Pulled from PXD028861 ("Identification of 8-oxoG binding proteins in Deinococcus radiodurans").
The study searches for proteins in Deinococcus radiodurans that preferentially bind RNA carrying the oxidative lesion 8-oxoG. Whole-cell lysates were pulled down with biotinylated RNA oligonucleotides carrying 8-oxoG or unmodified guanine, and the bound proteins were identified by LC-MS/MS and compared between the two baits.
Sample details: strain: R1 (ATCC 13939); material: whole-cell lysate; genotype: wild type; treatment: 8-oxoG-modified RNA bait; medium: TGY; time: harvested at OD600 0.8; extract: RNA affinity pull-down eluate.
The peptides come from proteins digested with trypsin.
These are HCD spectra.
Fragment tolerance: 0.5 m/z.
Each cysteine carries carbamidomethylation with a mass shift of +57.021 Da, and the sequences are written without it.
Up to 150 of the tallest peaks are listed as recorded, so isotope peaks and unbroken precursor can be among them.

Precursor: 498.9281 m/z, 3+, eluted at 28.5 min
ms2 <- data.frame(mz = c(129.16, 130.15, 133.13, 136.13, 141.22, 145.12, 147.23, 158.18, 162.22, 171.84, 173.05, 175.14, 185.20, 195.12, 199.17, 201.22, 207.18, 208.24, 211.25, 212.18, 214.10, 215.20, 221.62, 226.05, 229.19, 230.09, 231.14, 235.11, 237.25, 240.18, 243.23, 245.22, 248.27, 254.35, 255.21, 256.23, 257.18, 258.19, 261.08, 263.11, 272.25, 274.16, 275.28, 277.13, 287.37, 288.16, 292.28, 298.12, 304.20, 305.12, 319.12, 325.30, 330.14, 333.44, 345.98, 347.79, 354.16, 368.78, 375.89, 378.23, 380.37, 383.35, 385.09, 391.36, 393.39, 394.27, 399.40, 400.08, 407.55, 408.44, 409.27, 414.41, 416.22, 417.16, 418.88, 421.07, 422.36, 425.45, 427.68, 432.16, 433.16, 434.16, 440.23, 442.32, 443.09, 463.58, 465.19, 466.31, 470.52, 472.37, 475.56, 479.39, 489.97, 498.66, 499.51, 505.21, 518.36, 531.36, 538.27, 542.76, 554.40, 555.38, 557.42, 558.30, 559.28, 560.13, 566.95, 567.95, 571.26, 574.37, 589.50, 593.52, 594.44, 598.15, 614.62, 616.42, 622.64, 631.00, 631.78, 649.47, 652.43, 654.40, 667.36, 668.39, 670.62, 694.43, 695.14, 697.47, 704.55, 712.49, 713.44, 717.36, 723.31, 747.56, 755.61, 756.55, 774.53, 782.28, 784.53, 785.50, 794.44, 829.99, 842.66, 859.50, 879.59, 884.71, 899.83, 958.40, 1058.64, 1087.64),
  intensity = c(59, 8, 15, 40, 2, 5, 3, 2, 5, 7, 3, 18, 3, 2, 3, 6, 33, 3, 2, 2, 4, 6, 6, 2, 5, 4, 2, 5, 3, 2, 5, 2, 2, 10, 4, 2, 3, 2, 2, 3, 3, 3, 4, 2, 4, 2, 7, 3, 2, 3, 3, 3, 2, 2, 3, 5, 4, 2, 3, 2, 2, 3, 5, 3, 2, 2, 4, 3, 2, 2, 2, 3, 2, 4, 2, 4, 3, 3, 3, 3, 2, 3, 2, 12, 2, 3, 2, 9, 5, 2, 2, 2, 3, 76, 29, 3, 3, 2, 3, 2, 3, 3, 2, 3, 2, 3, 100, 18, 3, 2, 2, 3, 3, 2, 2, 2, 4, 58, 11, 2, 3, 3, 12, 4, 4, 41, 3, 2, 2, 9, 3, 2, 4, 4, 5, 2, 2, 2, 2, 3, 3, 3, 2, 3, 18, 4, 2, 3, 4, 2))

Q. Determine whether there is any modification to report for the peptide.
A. The answer is no.

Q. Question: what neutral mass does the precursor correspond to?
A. Take the m/z, subtract 1.00728, multiply what remains by 3, and you get 1493.762 Da.

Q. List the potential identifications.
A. AYKPRPDETYVR
Match confidence: firm, 99%

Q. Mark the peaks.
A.
175.14,y(1)
274.16,y(2)
538.27,y(4)
667.36,y(5)
879.59,y(7)
566.95,y(9)++
631.00,y(10)++
712.49,y(11)++
235.11,b(2)
616.42,b(5)
1058.64,b(9)
442.32,b(4)-H2O
207.18,a(2)
136.13,imm. Y
668.39,y(5) M+1

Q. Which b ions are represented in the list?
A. b2, b5 and b9.

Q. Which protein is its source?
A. Uncharacterized protein (DR_1135, Q9RV94), residues 159 to 170.

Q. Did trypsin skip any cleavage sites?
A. No missed sites.